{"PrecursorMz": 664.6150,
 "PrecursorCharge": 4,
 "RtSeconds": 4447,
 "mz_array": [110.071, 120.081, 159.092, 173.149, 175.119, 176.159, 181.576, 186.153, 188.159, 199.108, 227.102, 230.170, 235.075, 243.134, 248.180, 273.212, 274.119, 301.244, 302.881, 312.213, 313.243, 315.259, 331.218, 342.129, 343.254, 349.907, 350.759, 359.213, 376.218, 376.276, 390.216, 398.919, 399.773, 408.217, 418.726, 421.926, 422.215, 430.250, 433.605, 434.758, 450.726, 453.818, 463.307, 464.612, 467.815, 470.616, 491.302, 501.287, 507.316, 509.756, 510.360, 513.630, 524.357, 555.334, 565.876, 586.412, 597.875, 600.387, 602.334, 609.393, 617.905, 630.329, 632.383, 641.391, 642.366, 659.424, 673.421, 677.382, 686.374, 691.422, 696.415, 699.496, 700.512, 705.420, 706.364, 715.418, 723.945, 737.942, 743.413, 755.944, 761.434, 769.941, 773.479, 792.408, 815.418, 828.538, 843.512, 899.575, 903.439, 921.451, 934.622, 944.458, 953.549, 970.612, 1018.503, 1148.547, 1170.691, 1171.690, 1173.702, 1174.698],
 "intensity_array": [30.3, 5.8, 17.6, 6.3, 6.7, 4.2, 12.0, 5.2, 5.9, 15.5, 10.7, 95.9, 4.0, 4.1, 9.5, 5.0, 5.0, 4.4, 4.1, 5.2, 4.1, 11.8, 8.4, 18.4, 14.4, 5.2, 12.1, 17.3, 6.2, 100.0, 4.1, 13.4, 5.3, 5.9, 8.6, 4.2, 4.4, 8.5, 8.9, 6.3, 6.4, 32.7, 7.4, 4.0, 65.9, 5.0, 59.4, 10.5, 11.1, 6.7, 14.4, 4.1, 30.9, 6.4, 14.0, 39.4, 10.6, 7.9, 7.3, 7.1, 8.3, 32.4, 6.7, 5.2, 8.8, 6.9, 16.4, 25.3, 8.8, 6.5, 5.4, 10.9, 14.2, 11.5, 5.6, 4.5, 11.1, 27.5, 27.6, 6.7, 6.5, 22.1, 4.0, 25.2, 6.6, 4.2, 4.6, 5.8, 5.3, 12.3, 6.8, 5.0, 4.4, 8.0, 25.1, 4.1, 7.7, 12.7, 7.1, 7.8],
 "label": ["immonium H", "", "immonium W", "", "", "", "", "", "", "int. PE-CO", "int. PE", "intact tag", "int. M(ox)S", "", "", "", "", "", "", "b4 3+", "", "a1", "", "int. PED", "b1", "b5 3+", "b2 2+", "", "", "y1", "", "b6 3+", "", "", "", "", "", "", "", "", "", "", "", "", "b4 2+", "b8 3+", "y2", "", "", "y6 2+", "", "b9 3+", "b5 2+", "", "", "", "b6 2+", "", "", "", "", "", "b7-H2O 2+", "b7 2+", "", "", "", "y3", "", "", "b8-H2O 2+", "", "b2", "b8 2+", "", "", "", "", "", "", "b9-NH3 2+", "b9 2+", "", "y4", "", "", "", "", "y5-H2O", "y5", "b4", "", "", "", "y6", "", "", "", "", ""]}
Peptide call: (tmt)-IK(tmt)PHLM(ox)SQEVPEDWDK(tmt) (confident, 99%)
Theoretical neutral mass: 2654.4347 Da
Explained intensity: 54%
Bonds covered: 14 of 15
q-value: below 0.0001
Organism: Mus musculus
Neutral mass: 2654.431 Da
Probable co-eluting peptide: (tmt)-LM(ox)ESHGFEEYM(ox)K(tmt) [z=3] - y3 686.374, b4 706.364, y4 815.418, y5 944.458, y7 1148.547

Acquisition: organism=Mus musculus. Conditions of this sample: strain: C57BL/6J background; material: hippocampus; time: postnatal day 20; extract: total proteome (phospho-enrichment flow-through), high-pH reversed-phase fraction; tmt mix: 5 control and 5 Ndr1/2 double knockout hippocampi; fraction: high-pH fraction 4. The digest was prepared with trypsin. The instrument in this experiment was Orbitrap Eclipse; ions were fragmented by HCD.